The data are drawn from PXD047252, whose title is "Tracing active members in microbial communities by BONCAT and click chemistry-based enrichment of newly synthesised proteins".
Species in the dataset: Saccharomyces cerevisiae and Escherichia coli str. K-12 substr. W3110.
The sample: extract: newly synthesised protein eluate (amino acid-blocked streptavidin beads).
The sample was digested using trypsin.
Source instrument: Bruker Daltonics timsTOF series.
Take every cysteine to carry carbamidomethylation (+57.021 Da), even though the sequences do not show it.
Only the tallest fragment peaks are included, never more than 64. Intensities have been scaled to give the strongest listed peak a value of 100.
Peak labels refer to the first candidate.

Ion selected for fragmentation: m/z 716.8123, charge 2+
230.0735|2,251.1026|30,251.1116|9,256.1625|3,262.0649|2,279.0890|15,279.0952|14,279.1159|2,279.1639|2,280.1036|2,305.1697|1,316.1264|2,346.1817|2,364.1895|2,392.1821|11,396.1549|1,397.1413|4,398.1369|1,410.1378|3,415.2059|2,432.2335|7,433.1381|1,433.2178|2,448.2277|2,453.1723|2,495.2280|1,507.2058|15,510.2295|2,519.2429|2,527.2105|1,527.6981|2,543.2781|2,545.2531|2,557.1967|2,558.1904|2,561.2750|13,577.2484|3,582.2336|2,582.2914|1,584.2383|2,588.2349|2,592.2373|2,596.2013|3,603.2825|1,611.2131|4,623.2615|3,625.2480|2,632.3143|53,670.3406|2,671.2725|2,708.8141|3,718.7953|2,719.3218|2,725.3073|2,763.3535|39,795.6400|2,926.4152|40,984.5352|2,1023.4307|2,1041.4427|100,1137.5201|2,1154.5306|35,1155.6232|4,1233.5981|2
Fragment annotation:
ion	m/z
a2	251.1026
b2	279.0952
EW internal	316.1264
a3	364.1895
b3	392.1821
DYM internal	410.1378
y3-NH3	415.2059
y3	432.2335
b4	507.2058
y4	561.2750
y5	632.3143
y6	763.3535
y7	926.4152
y8-H2O	1023.4307
y8	1041.4427
y9	1154.5306
Proposed sequence: DYIDYMAEWAR
Match probability: 0.99
Formula: C65H89N15O20S | Calculated monoisotopic mass: 1431.6129 Da | Precursor mass error: -2.0 ppm | Intensity explained: 76% | Bond coverage: 7 of 10 | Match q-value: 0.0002 | Source protein: Lactaldehyde dehydrogenase (aldA, P25553) | Location: 110-120 | Organism: Escherichia coli | Neutral mass: 1431.610 Da | Peptide ends: one end was not made by the enzyme | Order taken from the database: D1-Y2, W9-R11